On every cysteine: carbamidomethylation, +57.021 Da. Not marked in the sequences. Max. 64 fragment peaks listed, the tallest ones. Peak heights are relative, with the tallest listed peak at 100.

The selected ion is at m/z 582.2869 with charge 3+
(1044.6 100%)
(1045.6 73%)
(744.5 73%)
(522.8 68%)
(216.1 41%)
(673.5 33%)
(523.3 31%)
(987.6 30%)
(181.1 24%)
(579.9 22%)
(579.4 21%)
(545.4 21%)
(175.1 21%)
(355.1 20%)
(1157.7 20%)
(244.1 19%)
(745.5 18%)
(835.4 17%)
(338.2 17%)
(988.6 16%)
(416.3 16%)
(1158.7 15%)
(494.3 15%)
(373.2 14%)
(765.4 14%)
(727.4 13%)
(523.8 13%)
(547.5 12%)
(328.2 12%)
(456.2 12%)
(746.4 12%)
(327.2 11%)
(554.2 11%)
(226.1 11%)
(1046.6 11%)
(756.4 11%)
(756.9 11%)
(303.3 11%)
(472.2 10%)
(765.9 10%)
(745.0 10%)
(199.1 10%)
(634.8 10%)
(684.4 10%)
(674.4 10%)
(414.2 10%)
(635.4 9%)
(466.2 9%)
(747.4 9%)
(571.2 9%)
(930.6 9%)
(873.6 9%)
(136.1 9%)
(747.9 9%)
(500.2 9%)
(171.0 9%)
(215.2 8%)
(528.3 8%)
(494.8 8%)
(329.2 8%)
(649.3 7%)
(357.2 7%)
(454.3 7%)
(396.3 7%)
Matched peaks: 175.1 y_1; 303.3 y_2; 416.3 y_3; 545.4 y_4; 673.5 y_5; 744.5 y_6; 873.6 y_7; 930.6 y_8; 987.6 y_9; 494.3 y_9++; 1044.6 y_10; 522.8 y_10++; 1157.7 y_11; 579.4 y_11++; 765.4 y_14++; 216.1 b_2; 199.1 b_2-NH3; 327.2 b_3-H2O; 571.2 b_5-NH3; 674.4 y_5 13C; 988.6 y_9 13C; 1045.6 y_10 13C; 1158.7 y_11 13C
Best candidate: SQENELGGGEAQELKR [0.99]
Modified residues: none | Elemental formula: C70H117N23O29 | Error: +0.1 ppm | Backbone bonds with an ion: 12 of 15 | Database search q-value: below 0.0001 | Source protein: Uncharacterized protein (Tery_2237, Q112V8) | Residues the ladder does not order: S1-Q2, E3-E5

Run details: Species sampled: Trichodesmium erythraeum IMS101. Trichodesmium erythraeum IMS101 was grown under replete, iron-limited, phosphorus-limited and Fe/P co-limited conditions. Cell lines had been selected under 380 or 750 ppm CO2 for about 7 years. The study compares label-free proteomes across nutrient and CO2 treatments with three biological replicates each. Sample conditions: strain: IMS101. enzyme=trypsin. Spectrometer: Orbitrap Fusion. MS2 resolution: low (0.5 m/z tolerance).